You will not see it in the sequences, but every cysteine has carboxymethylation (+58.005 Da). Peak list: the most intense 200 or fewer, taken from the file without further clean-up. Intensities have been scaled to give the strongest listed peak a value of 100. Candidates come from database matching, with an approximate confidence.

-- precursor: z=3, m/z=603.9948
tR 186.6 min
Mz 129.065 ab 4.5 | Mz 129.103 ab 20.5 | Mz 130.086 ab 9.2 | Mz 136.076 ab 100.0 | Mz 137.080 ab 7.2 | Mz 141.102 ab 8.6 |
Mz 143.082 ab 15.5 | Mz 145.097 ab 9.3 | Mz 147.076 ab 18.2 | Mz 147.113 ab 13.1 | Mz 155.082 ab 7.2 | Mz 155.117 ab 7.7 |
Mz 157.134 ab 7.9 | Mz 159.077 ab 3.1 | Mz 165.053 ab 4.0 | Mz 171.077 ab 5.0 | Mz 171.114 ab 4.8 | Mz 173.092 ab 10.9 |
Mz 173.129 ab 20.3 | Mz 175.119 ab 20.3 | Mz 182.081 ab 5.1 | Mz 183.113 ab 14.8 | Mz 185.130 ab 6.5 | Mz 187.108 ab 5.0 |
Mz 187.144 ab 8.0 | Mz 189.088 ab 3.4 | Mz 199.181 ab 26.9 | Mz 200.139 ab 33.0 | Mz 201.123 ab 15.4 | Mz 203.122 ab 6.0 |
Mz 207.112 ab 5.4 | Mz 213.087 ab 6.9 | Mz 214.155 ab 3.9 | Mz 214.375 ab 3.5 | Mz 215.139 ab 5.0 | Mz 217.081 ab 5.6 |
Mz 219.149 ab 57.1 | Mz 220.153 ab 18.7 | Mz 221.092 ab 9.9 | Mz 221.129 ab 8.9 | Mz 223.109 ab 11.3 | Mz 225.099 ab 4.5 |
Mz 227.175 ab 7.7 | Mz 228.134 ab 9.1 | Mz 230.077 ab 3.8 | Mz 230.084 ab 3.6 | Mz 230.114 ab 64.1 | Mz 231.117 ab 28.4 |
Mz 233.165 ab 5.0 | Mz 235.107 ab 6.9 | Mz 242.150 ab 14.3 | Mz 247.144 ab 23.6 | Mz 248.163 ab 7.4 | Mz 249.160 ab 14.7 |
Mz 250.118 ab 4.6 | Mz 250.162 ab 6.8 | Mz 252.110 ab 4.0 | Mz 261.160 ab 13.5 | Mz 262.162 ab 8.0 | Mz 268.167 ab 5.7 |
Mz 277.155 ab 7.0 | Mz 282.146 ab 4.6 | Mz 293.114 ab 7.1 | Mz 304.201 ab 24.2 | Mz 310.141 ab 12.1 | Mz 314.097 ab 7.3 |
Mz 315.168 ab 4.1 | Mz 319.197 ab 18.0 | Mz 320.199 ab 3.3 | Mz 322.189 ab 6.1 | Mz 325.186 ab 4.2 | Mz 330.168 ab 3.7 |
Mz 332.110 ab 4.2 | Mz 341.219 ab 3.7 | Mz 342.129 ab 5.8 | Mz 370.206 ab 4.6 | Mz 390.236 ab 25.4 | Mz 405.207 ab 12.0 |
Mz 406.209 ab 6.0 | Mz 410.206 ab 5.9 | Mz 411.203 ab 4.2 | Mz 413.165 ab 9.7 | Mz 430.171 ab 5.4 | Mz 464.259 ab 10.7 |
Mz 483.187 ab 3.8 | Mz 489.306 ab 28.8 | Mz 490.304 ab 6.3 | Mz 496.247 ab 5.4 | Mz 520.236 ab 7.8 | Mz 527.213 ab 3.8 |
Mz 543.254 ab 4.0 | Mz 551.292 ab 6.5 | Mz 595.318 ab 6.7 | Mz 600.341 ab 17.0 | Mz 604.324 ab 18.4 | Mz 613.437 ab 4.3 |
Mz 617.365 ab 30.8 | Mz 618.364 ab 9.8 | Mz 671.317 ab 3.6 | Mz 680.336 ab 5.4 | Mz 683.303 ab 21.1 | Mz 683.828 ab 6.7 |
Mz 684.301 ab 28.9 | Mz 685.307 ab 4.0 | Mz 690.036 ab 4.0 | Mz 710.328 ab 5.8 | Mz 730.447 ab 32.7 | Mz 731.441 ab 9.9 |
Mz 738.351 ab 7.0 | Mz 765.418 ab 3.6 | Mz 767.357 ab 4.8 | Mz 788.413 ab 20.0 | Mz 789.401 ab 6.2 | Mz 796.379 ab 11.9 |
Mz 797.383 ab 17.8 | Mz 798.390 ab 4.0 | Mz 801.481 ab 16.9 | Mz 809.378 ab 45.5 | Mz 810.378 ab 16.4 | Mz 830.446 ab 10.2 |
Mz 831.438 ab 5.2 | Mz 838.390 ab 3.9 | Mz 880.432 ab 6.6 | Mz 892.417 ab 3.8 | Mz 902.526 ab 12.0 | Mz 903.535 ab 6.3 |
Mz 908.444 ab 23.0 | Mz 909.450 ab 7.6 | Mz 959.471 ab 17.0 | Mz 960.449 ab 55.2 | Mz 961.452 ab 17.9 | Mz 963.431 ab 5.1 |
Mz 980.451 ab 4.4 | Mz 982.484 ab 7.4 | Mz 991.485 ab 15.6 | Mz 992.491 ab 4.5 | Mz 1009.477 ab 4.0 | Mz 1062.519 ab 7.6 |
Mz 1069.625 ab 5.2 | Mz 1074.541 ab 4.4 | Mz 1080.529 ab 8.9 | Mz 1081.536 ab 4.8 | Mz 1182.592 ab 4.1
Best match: AALAHSEEVTALQVAATK
ID confidence: 0.99
Molecular formula: C78H132N22O27; Mass error: -0.4 ppm; Intensity explained: 28%; Bonds covered: 14 of 17; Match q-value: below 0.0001; Organism: Callithrix jacchus; Precursor neutral mass: 1808.963 Da; Order not shown by the fragments: L3-H5
Peak identities:
y1-H2O	129.103
y1-NH3	130.086
b2	143.082
y1	147.113
y4-NH3++	187.108
internal VAA	242.150
y2	248.163
y3	319.197
y3 isotope	320.199
internal LAH	322.189
internal EVT	330.168
internal LQV	341.219
internal QVAA	370.206
y4	390.236
b5	464.259
y5	489.306
b10-H2O++	496.247
b6	551.292
y6-NH3	600.341
y6	617.365
y6 isotope	618.364
b7	680.336
y7	730.447
y8	801.481
b8	809.378
b8 isotope	810.378
y9	902.526
y9 isotope	903.535
b9	908.444
b9 isotope	909.450
b10-H2O	991.485
b10-H2O isotope	992.491
b10	1009.477
b11-H2O	1062.519
b11	1080.529
b11 isotope	1081.536

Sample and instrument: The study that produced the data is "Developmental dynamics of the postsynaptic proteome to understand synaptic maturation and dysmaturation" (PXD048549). Organisms in this study: Callithrix jacchus and Mus musculus. The study tracks how the protein composition of the postsynaptic density changes during brain development in mice (2 to 12 weeks) and common marmosets (0 to 24 months) using label-free proteomics of purified postsynaptic density fractions. This dataset holds a single marmoset brain run, so it supports no within-dataset comparison. Recorded for this sample: health: normal; time: adult; extract: postsynaptic density fraction. Protease: trypsin. Tandem mass spectra were obtained on Q Exactive HF-X by means of HCD fragmentation.